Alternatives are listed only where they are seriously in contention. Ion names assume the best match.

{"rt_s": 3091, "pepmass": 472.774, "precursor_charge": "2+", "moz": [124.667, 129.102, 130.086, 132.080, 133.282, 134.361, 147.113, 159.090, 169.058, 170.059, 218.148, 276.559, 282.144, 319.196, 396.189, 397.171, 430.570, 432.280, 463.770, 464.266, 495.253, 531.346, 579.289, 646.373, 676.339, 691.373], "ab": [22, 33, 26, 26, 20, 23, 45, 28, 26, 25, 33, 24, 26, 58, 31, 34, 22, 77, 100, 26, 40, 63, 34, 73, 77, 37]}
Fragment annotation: [(129.102, "y1-H2O"), (130.086, "y1-NH3"), (147.113, "y1"), (169.058, "b2-NH3"), (218.148, "y2"), (282.144, "b3-NH3"), (319.196, "y3"), (396.189, "b4-H2O"), (397.171, "b4-NH3"), (432.280, "y4"), (463.770, "parent-H2O++"), (464.266, "parent-NH3++"), (495.253, "b5-H2O"), (531.346, "y5"), (646.373, "y6")]
Peptide matches:
* QGLDVLTAK - secure
Modified residues: none
Formula: C41H73N11O14
Bonds covered: 6 of 8
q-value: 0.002
From protein: Vinculin (VCL, P18206)
Species: Homo sapiens
Neutral mass: 943.533 Da
Termini: one end was not made by the enzyme

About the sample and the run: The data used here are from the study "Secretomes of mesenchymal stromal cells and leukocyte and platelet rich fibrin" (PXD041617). Source species: Homo sapiens. Experimental condition: material: L-PRF conditioned medium; extract: conditioned medium, 3 kDa ultrafiltration. Digest: trypsin. Precursors were fragmented using HCD; instrument: LTQ Orbitrap Elite.